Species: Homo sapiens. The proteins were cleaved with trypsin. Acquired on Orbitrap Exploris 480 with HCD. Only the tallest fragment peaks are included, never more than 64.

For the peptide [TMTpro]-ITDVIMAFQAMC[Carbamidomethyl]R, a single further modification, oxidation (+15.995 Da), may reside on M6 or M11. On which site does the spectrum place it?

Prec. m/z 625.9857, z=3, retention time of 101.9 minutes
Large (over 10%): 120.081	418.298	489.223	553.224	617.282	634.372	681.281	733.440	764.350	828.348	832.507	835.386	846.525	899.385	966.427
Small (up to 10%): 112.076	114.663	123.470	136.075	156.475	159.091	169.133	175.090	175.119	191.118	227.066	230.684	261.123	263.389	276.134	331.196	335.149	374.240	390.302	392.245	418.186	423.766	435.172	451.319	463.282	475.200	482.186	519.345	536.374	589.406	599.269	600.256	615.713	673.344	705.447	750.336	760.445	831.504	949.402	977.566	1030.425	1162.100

For y_4 at 553.224, y_5 at 681.281 and y_6 at 828.348, M11 gives a match and placement on M6 gives none. Site assignment: M11 ([TMTpro]-ITDVIMAFQAM[Oxidation]C[Carbamidomethyl]R).

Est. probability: 99%
Ions assigned: 175.119 is y_1 | 335.149 is y_2 | 482.186 is y_3 | 553.224 is y_4 | 681.281 is y_5 | 828.348 is y_6 | 899.385 is y_7 | 1030.425 is y_8 | 418.298 is b_1 | 519.345 is b_2 | 634.372 is b_3 | 733.440 is b_4 | 846.525 is b_5 | 977.566 is b_6 | 418.186 is y_3-64 | 489.223 is y_4-64 | 617.282 is y_5-64 | 764.350 is y_6-64 | 835.386 is y_7-64 | 966.427 is y_8-64 | 390.302 is a_1 | 705.447 is a_4 | 276.134 is internal-FQ | 120.081 is Imm-F